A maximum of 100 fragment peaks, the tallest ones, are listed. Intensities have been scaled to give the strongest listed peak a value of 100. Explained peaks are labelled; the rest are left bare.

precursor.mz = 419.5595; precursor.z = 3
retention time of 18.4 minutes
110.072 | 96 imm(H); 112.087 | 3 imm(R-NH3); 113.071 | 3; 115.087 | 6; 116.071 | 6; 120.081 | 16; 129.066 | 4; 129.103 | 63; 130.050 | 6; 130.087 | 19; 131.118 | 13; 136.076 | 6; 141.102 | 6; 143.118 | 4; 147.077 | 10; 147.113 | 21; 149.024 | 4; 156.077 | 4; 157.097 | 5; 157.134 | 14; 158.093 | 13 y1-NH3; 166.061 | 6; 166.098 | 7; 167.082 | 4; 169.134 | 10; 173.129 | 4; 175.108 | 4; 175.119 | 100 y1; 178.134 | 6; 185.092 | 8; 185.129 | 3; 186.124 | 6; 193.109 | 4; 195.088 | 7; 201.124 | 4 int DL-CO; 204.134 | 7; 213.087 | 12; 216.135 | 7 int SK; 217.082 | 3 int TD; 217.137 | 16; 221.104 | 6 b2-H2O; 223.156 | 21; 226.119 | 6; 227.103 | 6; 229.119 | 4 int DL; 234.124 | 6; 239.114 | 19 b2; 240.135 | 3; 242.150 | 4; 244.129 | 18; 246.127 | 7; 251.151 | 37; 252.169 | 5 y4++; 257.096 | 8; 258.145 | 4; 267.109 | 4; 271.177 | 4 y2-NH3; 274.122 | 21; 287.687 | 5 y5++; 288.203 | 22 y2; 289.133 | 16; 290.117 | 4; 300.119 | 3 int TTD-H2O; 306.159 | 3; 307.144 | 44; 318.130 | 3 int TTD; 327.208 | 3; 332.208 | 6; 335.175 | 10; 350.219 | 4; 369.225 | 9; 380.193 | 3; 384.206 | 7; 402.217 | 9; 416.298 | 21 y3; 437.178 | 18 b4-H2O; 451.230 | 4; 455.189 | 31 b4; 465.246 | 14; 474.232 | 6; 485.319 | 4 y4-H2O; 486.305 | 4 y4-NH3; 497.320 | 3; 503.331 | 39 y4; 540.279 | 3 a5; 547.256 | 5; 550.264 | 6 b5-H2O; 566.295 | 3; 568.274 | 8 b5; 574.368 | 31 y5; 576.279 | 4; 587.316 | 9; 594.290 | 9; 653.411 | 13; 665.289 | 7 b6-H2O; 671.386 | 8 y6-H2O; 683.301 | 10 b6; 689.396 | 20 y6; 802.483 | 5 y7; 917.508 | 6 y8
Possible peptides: {"HTTDLDASKIR": "99%"}
Molecular formula: C52H89N17O19; Precursor error: +3.7 ppm; Matched intensity: 44%; Backbone bonds with an ion: 9 of 10; Protein match: Creatine kinase U-type, mitochondrial (Ckmt1, P30275)

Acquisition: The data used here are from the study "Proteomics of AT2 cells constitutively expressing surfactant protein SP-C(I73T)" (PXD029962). The sample is from Mus musculus. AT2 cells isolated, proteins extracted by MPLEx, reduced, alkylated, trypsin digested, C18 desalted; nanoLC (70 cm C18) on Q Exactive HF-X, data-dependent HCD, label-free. Sample conditions: strain: C57BL/6J; material: isolated lung alveolar type 2 cells; genotype: Sftpc I73T knock-in (I73T/CreERT). Proteins were proteolysed with trypsin. Spectra were acquired by HCD fragmentation.